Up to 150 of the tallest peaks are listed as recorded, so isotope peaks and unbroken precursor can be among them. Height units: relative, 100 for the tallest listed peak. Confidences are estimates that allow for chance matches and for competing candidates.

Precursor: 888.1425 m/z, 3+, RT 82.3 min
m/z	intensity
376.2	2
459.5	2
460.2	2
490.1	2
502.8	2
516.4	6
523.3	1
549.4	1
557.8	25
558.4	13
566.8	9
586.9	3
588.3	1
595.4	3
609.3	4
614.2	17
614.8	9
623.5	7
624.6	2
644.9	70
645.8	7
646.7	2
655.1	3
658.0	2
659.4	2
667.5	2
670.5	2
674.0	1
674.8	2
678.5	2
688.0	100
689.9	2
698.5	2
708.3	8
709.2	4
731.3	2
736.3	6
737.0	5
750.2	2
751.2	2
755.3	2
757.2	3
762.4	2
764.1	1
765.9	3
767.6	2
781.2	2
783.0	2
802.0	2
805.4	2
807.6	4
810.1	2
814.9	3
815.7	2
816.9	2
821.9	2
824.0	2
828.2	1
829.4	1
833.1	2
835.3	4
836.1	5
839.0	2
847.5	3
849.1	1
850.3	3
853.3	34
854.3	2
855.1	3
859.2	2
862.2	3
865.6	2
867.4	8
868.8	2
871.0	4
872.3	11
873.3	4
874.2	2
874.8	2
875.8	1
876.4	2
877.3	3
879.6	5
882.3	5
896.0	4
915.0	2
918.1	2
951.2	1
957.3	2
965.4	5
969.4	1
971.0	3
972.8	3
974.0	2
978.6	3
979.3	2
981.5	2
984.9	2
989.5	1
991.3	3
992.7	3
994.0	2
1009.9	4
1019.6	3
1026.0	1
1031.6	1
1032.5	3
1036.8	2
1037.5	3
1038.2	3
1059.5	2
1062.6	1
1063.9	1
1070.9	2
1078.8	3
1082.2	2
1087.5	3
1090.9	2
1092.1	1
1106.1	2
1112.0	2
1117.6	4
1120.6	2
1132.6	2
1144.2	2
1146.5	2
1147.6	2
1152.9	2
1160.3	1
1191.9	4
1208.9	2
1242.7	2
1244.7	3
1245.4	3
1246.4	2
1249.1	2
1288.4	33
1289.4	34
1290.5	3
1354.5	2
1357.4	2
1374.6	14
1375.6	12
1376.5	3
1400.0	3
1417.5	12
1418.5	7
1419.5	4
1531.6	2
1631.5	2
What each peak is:
y_12+ 1288.4
y_12++ 644.9
y_13+ +E 1417.5
y_14++ +I 765.9
b_3+ +(+229.16)-VEH 595.4
b_4+ +L 708.3
b_8++ 566.8
b_10+ +IE 1374.6
b_10++ 688.0
b_11++ +P 736.3
b_16++ 972.8
b_21++ 1244.7
b_8-H2O++ 557.8
y_12+ isotope 1289.4
b_10+ isotope 1375.6
y_13+ isotope 1418.5
Rank 1: (+229.16)-VEHLPLLTIEPPSDSSVELSDR - 99%
Modified residues: a TMT 6/10/11-plex tag on the N-terminus; Matched intensity: 46%; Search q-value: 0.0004; Source protein: IQ motif and SEC7 domain-containing protein 1 (Iqsec1, Q8R0S2); Order taken from the database: V1-H3, P5-T8, P12-S16, V17-D21

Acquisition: The sample originates from Mus musculus. The sample was digested using trypsin. The fragmentation method was CID. Low-resolution MS/MS; allow 0.5 m/z on fragment masses.